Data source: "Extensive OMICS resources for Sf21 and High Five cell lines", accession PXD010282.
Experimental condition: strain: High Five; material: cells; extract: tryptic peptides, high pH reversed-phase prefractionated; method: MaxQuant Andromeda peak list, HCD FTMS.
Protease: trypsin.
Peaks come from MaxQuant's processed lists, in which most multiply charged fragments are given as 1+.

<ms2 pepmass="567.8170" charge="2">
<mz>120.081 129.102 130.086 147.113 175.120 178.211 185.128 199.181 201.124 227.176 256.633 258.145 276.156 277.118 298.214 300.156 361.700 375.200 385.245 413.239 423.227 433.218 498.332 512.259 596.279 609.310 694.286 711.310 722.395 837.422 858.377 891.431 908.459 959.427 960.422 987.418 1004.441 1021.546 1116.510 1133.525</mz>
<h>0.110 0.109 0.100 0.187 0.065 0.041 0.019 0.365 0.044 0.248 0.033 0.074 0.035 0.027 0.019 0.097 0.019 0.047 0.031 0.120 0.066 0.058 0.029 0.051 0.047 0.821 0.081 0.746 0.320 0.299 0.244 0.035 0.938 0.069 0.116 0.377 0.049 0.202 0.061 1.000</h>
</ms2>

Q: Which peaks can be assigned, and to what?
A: {"y1 +R": 175.120, "y3 +AE": 375.200, "y4 +H": 512.259, "y5 +P": 609.310, "y6 +L": 722.395, "y6(2+)": 361.700, "y7 +D": 837.422, "y8 +A": 908.459, "y9 +L": 1021.546, "b2 +LL": 227.176, "b3 +A": 298.214, "b4 +D": 413.239, "y8-NH3": 891.431, "a2": 199.181, "a4": 385.245, "internal LA": 185.128, "internal LAD": 300.156}

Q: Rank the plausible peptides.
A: LLADLPHAER - 99%

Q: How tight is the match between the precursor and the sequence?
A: Calculated m/z 567.8169 implies an error of +0.1 ppm.

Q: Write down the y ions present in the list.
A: y1, y3, y4, y5, y6, y7, y8 and y9.